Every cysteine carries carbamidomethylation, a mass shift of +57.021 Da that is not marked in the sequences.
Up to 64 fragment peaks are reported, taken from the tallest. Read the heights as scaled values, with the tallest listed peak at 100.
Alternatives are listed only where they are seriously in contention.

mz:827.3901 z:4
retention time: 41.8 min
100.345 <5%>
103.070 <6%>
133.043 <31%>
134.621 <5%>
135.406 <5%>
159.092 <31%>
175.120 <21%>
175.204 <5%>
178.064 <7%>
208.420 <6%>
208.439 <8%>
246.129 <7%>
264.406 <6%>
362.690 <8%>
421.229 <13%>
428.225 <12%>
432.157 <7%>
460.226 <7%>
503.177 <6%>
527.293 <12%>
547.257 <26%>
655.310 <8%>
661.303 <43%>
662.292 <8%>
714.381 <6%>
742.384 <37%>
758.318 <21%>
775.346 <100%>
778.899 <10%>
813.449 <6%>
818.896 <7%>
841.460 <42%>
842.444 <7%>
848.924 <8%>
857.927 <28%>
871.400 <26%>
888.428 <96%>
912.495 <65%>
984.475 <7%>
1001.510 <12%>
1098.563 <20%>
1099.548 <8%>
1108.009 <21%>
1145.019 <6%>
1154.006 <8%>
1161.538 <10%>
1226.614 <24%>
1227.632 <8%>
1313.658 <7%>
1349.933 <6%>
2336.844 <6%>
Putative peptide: RGVDVSQVAWQSKGDTPSSCCIINNSNGNR (confidence 0.99)
Mods: only the fixed ones
Theoretical neutral mass: 3305.5266 Da
Precursor mass error: +1.4 ppm
Bond coverage: 16 of 29
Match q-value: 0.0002
Source protein: Ketohexokinase (KHK, P50053)
Residues: 79-108
Taxon: Homo sapiens
Neutral mass: 3305.531 Da
Peaks accounted for: 133.043 (imm. C(cam)), 159.092 (imm. W), 175.120 (y1), 362.690 (b7-H2O 2+), 421.229 (b8 2+), 428.225 (b4), 432.157 (int PSSC), 460.226 (y4), 527.293 (b5), 547.257 (y5), 661.303 (y6), 742.384 (b7), 758.318 (y7-NH3), 775.346 (y7), 841.460 (b8), 848.924 (b16-H2O 2+), 857.927 (b16 2+), 871.400 (y8-NH3), 888.428 (y8), 912.495 (b9), 984.475 (y9-NH3), 1001.510 (y9), 1098.563 (b10), 1161.538 (y10), 1313.658 (b12)

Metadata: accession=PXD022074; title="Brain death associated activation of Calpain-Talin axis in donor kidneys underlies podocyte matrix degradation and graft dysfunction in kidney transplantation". The biological source of the sample is Homo sapiens. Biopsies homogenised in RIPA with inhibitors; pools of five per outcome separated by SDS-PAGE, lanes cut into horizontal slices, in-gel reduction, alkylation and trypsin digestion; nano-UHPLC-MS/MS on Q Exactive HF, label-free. Sample details: run type: fraction series; material: kidney cortex biopsy, pooled; fraction: gel slice 17. Proteins were subjected to digestion with trypsin. Mass spectrometer: Q Exactive HF.